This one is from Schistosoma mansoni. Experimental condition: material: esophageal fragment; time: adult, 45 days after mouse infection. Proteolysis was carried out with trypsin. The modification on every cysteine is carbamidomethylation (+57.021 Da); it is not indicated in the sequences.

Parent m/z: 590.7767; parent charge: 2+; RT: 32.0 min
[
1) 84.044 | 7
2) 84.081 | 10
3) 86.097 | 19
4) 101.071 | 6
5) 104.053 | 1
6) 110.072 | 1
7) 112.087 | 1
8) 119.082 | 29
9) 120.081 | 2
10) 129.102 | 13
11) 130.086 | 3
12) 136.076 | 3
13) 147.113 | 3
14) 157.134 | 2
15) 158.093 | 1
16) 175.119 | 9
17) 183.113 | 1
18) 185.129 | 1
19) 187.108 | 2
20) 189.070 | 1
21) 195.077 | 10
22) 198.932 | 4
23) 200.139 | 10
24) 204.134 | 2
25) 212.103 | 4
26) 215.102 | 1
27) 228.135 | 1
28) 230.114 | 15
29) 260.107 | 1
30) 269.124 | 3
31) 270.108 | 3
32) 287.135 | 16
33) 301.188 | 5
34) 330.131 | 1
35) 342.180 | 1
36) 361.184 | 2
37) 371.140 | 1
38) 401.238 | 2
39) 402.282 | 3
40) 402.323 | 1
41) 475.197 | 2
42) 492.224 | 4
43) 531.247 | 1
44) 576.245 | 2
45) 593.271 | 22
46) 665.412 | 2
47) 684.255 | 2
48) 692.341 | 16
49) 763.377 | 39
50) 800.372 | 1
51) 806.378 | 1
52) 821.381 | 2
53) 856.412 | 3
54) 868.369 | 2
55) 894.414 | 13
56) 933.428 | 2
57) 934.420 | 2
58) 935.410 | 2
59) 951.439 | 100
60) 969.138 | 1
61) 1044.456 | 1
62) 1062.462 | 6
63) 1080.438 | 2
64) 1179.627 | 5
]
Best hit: TQGMAVTMGER
Est. probability: 0.99
Other possibilities: none found
PTMs: none | Formula: C46H81N15O17S2 | Calculated monoisotopic mass: 1179.5376 Da | Error: +1.0 ppm | Cleavages seen: 8 of 10 | Source protein: Coatomer subunit beta (A0A3Q0KKR9) | Protein positions: 990-1000 | Observed mass: 1179.539 Da | Residues the ladder does not order: T1-Q2, G9-E10
Fragment ions:
y1 175.119
y3 361.184
y4 492.224
y5 593.271
y6 692.341
y7 763.377
y8 894.414
y9 951.439
b2 230.114
b3 287.135
y1-NH3 158.093
y4-NH3 475.197
y5-NH3 576.245
y9-H2O 933.428
y9-NH3 934.420
y10-NH3 1062.462
y10-H2O++ 531.247
b2-H2O 212.103
b3-H2O 269.124
b3-NH3 270.108
int GM 189.070
int GMA 260.107
imm(E-H2O) 84.044
imm(Q) 101.071
imm(M) 104.053
imm(R-NH3) 112.087